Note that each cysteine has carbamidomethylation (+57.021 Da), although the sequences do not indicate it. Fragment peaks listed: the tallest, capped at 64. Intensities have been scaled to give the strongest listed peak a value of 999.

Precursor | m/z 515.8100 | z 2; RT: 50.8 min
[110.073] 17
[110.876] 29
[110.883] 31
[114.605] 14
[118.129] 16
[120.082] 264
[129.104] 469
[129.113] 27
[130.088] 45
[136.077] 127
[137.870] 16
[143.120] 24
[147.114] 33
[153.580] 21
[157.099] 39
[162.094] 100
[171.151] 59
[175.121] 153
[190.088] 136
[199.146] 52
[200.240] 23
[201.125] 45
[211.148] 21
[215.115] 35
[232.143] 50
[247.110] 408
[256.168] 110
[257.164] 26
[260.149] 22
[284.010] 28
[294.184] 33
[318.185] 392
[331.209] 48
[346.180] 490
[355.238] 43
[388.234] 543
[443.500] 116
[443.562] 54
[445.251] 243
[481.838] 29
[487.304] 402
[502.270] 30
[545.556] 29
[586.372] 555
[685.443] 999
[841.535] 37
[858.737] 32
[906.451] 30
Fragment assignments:
y1	175.121
y2	232.143
y3	331.209
y4	388.234
y5	487.304
y6	586.372
y7	685.443
y9	841.535
b1	190.088
b2	247.110
b3	346.180
b4	445.251
y2-NH3	215.115
a1	162.094
a3	318.185
int(GV-CO)	129.104
int(GV)	157.099
int(VV-CO)	171.151
int(VV)	199.146
int(GVV)	256.168
int(GVVV)	355.238
Imm-F	120.082
Ranked matches:
- (+42.01)-FGVVVVGVGR [99%]
Molecular formula: C48H79N13O12 | Monoisotopic mass: 1029.5971 Da | Taxon: Homo sapiens | Observed mass: 1029.605 Da | Residues the ladder does not order: none

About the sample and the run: Source organism: Homo sapiens. Peptides were produced with trypsin as the protease. Fragmentation: HCD.